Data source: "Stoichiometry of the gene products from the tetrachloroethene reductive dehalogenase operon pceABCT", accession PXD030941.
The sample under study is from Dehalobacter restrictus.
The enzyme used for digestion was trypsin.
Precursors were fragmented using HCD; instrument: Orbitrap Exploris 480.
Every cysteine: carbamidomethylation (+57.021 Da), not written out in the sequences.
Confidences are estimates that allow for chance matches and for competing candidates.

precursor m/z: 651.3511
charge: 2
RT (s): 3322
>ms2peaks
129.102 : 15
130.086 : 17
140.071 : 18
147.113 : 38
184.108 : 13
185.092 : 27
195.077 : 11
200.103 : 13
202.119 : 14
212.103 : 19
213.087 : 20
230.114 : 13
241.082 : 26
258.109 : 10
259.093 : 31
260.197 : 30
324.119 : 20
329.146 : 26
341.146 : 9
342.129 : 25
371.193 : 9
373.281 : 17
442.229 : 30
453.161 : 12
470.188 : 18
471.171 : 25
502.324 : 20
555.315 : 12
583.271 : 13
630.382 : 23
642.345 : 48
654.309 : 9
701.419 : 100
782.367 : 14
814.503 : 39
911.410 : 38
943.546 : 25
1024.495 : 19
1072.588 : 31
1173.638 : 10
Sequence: QTEEIAQEIIK (99%)
Formula: C56H96N14O21; Theoretical neutral mass: 1300.6874 Da; Precursor error: +0.2 ppm; Bonds covered: 10 of 10; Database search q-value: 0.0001; Protein's organism: Dehalobacter restrictus; Measured neutral mass: 1300.688 Da
Peak assignments: y1-H2O = 129.10 | y1-NH3 = 130.09 | y1 = 147.11 | internal AQ = 200.10 | a2 = 202.12 | b2-H2O = 212.10 | b2-NH3 = 213.09 | b2 = 230.11 | internal EE-H2O = 241.08 | internal QE = 258.11 | internal EE = 259.09 | y2 = 260.20 | internal AQE = 329.15 | b3-H2O = 341.15 | b3-NH3 = 342.13 | internal QEI = 371.19 | y3 = 373.28 | internal EIAQ = 442.23 | b4-H2O = 470.19 | b4-NH3 = 471.17 | y4 = 502.32 | b5-H2O = 583.27 | y5 = 630.38 | prec-H2O(2+) = 642.35 | b6-H2O = 654.31 | y6 = 701.42 | b7-H2O = 782.37 | y7 = 814.50 | b8-H2O = 911.41 | y8 = 943.55 | b9-H2O = 1024.50 | y9 = 1072.59 | y10 = 1173.64